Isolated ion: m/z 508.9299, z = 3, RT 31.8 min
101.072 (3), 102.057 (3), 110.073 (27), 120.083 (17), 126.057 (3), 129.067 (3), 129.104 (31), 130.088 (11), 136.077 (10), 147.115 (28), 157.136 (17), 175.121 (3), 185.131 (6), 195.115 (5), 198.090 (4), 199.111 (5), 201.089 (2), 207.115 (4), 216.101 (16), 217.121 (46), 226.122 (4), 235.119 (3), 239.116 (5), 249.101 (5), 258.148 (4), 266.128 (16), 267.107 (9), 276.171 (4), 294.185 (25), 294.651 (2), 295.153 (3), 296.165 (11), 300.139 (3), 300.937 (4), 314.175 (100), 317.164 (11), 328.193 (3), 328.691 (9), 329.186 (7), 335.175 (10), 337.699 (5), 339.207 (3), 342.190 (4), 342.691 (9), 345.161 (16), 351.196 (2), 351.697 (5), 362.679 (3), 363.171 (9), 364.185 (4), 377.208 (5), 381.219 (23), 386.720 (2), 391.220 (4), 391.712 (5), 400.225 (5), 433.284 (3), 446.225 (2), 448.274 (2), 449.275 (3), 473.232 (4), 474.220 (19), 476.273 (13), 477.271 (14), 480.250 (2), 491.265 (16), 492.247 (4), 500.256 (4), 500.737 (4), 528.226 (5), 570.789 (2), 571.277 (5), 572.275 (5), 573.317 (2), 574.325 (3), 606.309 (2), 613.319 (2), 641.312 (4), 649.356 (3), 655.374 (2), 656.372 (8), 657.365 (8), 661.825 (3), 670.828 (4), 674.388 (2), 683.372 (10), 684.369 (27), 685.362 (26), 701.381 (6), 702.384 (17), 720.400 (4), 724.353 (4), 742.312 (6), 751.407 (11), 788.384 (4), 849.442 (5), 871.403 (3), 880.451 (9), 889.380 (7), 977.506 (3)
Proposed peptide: ALEAYQEATDGTKK (99%)
Theoretical neutral mass: 1523.7468 Da
Precursor mass error: +13.8 ppm
Matched intensity: 32%
Backbone bonds with an ion: 9 of 13
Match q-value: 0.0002
Precursor neutral mass: 1523.768 Da
Order not fixed by the main ion series: A1-L2, T9-D10, G11-K13
Explained peaks: 101.072 -> imm. Q, 102.057 -> imm. E, 129.104 -> y1-H2O, 130.088 -> y1-NH3, 136.077 -> imm. Y, 147.115 -> y1, 157.136 -> a2, 185.131 -> b2, 296.165 -> b3-H2O, 314.175 -> b3, 351.697 -> y7-H2O 2+, 363.171 -> int AYQ, 433.284 -> y4, 480.250 -> y9-H2O 2+, 570.789 -> y10 2+, 606.309 -> y11 2+, 649.356 -> y6, 661.825 -> y12-H2O 2+, 670.828 -> y12 2+, 702.384 -> y7-H2O, 720.400 -> y7, 849.442 -> y8, 977.506 -> y9
Probable co-eluting peptide: HEFNITEK, charge 2, m/z 509.26; its peaks: 377.208 -> y3, 528.226 -> b4, 641.312 -> b5, 751.407 -> y6, 871.403 -> b7, 880.451 -> y7

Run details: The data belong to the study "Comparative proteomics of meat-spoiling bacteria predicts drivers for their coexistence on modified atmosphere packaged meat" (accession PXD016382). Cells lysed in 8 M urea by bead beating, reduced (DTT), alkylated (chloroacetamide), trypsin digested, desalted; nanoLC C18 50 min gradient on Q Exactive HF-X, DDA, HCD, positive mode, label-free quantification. Experimental condition: material: bacterial cells; medium: meat simulation medium; time: exponential growth phase. The peptides result from digestion with trypsin. Instrument = Q Exactive HF-X; fragmentation = HCD.